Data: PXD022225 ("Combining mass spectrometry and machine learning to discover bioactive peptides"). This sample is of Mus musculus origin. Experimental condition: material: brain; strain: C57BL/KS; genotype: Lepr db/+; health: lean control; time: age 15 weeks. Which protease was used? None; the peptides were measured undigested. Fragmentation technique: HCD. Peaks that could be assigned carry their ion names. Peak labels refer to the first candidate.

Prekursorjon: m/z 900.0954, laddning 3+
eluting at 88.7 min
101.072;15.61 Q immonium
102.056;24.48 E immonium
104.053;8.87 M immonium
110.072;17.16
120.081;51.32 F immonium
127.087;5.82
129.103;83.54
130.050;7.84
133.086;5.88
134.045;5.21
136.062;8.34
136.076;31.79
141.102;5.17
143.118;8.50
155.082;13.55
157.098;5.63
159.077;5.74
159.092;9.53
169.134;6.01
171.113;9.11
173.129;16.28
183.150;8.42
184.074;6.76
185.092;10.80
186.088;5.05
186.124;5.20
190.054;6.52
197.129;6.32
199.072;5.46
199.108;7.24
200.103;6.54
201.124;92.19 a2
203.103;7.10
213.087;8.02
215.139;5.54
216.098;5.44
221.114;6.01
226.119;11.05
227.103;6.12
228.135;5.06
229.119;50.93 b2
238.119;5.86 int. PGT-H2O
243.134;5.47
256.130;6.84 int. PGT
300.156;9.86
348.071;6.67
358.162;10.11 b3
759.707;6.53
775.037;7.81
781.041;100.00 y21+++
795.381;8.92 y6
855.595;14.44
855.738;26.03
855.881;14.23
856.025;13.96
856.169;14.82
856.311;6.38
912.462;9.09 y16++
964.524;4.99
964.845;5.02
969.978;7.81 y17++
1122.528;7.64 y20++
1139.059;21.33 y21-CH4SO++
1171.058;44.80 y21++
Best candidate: DLEPGTM(+15.99)DSVRSGPFGQIFRPDNF, toss-up; else DLEPGTM(+15.99)DSVRSGPFGQLFRPDNF, toss-up
The I/L forms fit the peaks equally well.
Neutral mass: 2697.264 Da